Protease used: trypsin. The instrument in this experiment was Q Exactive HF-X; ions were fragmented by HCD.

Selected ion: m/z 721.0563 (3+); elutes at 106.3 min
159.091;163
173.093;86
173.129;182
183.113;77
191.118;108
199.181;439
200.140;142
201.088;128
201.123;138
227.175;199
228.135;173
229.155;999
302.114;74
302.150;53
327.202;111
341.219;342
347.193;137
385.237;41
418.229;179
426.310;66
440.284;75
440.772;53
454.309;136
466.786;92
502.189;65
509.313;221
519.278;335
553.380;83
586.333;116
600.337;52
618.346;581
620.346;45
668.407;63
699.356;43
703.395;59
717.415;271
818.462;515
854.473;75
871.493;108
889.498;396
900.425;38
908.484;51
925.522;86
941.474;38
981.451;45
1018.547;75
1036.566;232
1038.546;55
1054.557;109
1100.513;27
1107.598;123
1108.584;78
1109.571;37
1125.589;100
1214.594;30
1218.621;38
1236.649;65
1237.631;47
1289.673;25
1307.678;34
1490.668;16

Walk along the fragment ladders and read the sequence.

The precursor's neutral mass is 2160.147 Da, given m/z 721.0563 and charge 3+.

y series from the C-terminal end, starting value H2O + H+ (19.018):
y? 347.193: +328.175 = a gap, not read here
y? 418.229: +71.036 = A
y? 519.278: +101.049 = T
y? 618.346: +99.068 = V
y? 717.415: +99.069 = V
y? 818.462: +101.047 = T
y? 889.498: +71.036 = A
y? 1036.566: +147.068 = F
y? 1107.598: +71.032 = A
y? 1236.649: +129.051 = E
y? 1307.678: +71.029 = A
Spacing between the final y ion and MH+: 853.48 = a gap, not read here

b ladder (N-terminus first), start = proton (1.007):
b2 227.175: +226.168 = maybe L/I + L/I
b3 341.219: +114.044 = N
b? 854.473: +513.254 = a gap, not read here
b? 925.522: +71.049 = A
b? 1054.557: +129.035 = E
b? 1125.589: +71.032 = A

Result: <gap 226.168>N<gap 513.254>AEAFATVVTA<gap 328.175>, incomplete where a mass is shown.

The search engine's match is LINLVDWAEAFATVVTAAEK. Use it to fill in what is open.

226.168 Da is LI, whose residues add up to 226.168.
513.254 Da is LVDW, whose residues add up to 513.259.
328.175 Da is AEK, whose residues add up to 328.175.
Whole peptide: calculated 2160.147 Da, measured 2160.147.

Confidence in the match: 99%
Annotated peaks: 159.091 (W immonium) | 173.093 (internal-AT) | 173.129 (internal-TV-CO) | 183.113 (internal-TV-H2O) | 199.181 (a2) | 200.140 (internal-IN-CO) | 201.088 (internal-AE) | 201.123 (internal-TV) | 227.175 (b2) | 228.135 (internal-IN) | 302.114 (internal-DW) | 327.202 (internal-NLV) | 341.219 (b3) | 347.193 (y3) | 418.229 (y4) | 440.284 (internal-INLV) | 519.278 (y5) | 600.337 (y6-H2O) | 618.346 (y6) | 717.415 (y7) | 818.462 (y8) | 854.473 (b7) | 871.493 (y9-H2O) | 889.498 (y9) | 908.484 (b8-NH3) | 925.522 (b8) | 1036.566 (y10) | 1054.557 (b9) | 1107.598 (y11) | 1125.589 (b10) | 1236.649 (y12) | 1289.673 (y13-H2O) | 1307.678 (y13)